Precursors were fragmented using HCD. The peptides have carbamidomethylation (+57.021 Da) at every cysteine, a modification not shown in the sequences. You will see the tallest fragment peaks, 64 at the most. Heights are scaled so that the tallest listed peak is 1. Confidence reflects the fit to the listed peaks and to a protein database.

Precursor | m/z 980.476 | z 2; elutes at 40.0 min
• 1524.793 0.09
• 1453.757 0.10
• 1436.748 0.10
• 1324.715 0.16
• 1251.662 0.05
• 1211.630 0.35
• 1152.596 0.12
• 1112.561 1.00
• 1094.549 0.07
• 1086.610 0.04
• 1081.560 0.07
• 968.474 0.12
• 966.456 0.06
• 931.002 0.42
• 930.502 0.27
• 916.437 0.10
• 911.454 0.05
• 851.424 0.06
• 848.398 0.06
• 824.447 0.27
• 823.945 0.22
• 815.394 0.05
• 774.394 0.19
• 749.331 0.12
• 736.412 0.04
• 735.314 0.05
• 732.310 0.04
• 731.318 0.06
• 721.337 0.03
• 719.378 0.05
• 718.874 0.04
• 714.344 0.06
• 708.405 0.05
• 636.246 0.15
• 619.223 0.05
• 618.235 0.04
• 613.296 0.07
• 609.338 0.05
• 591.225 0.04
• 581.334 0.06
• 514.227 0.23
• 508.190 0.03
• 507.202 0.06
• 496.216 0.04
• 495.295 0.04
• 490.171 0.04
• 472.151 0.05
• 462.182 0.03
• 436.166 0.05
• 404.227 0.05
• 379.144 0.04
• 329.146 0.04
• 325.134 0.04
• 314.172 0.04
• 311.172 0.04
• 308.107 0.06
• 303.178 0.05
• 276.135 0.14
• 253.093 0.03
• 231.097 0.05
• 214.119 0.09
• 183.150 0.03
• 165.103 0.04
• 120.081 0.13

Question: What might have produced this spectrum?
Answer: CFQAEIVPVTTTVHDDK (firm, 99%)

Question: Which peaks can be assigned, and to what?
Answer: {"120.081": "imm(F)", "253.093": "int. HD", "276.135": "int. FQ", "308.107": "b2", "314.172": "int. AEI", "329.146": "int. QAE", "436.166": "b3", "496.216": "y4-18", "507.202": "b4", "514.227": "y4", "613.296": "y5", "618.235": "b5-18", "619.223": "b5-17", "636.246": "b5", "714.344": "y6", "718.874": "y13-17(2+)", "719.378": "y13-17(2+) iso1", "721.337": "a6", "731.318": "b6-18", "732.310": "b6-17", "749.331": "b6", "815.394": "y7", "848.398": "b7", "916.437": "y8", "1094.549": "y10-18", "1112.561": "y10", "1211.630": "y11", "1324.715": "y12", "1453.757": "y13", "1524.793": "y14"}

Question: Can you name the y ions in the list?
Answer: y4, y5, y6, y7, y8, y10, y11, y12, y13 and y14.

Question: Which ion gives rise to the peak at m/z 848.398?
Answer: The ion observed at m/z 848.398 is b7. It represents the first 7 residues (CFQAEIV), charge 1+.

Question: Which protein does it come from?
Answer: 3-ketoacyl-CoA thiolase, peroxisomal (ACAA1, P09110), residues 218 to 234.